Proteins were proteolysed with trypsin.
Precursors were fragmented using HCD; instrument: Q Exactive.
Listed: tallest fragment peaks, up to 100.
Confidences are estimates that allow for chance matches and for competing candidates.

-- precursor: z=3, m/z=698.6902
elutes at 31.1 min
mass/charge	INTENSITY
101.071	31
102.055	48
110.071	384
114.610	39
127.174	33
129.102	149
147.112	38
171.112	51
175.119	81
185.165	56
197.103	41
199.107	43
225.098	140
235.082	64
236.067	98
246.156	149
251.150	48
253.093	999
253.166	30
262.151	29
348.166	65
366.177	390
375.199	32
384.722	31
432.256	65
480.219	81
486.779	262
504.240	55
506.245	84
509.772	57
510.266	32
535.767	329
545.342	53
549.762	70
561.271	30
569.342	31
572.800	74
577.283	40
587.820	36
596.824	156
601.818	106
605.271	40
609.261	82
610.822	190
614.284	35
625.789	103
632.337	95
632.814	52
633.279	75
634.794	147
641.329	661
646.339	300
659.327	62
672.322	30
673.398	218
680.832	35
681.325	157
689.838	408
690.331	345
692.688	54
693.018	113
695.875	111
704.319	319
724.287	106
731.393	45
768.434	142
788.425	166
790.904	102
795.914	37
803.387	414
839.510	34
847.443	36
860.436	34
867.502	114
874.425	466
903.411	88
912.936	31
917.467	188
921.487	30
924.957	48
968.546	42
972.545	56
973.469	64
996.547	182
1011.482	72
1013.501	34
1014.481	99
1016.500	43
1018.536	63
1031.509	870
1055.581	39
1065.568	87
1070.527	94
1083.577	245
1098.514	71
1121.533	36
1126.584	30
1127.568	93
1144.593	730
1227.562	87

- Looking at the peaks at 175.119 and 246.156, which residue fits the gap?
  Here the gap is 71.037, a match for alanine (A) with its residue mass of 71.037.

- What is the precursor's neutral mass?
  A neutral mass of 2093.049 Da follows from (m/z − 1.00728) × 3.

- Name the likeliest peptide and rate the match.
  * LRGIEQAVQ(deam)SHAVAEEEAR (confidence 99%)

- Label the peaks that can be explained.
  101.07 (immonium Q), 102.06 (immonium E), 110.07 (immonium H), 175.12 (y1), 246.16 (y2), 253.17 (b2-NH3), 375.20 (y3), 384.72 (b7++), 504.24 (y4), 506.25 (y9++), 549.76 (y10++), 569.34 (b5), 601.82 (b11-H2O++), 605.27 (y11-H2O++), 610.82 (b11++), 614.28 (y11++), 633.28 (y5), 646.34 (b12++), 690.33 (y13-H2O++), 692.69 (precursor-H2O+++), 693.02 (precursor-NH3+++), 695.88 (b13++), 704.32 (y6), 731.39 (b14++), 768.43 (b7), 795.91 (b15++), 803.39 (y7), 839.51 (a8), 860.44 (b16++), 867.50 (b8), 874.43 (y8), 912.94 (y17++), 924.96 (b17++), 968.55 (a9), 996.55 (b9), 1011.48 (y9), 1055.58 (a10), 1065.57 (b10-H2O), 1083.58 (b10), 1098.51 (y10), 1227.56 (y11)

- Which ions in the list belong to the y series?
  y1, y2, y3, y4, y5, y6, y7, y8, y9, y10, y11 and y17.

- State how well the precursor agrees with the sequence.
  Computed m/z 698.6907, giving -0.7 ppm error.